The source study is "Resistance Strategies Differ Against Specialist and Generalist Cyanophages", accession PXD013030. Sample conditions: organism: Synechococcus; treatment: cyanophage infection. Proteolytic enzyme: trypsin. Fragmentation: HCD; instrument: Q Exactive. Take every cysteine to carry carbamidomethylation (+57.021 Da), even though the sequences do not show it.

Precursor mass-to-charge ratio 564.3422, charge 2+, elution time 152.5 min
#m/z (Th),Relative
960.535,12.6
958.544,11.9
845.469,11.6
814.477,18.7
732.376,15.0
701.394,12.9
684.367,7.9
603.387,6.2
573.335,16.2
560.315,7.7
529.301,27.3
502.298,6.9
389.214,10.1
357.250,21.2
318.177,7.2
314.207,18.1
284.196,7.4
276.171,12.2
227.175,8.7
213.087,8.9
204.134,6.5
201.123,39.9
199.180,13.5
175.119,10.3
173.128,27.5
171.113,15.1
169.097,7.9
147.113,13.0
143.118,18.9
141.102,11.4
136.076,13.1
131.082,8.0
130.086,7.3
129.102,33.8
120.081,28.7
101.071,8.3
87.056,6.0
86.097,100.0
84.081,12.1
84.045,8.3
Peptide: SLILQAIANGK
Match confidence: high
Modifications: none
Elemental formula: C50H90N14O15
Share of listed intensity explained: 60%
Backbone bonds with an ion: 9 of 10
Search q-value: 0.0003
Fragment matches: 147.113 [y1] | 204.134 [y2] | 318.177 [y3] | 389.214 [y4] | 502.298 [y5] | 573.335 [y6] | 701.394 [y7] | 814.477 [y8] | 201.123 [b2] | 314.207 [b3] | 129.102 [y1-H2O] | 130.086 [y1-NH3] | 684.367 [y7-NH3] | 173.128 [a2] | 199.180 [internal LI-CO] | 227.175 [internal LI] | 84.045 [Imm-Q-NH3] | 84.081 [Imm-K-NH3] | 86.097 [Imm-L/I] | 87.056 [Imm-N] | 101.071 [Imm-Q]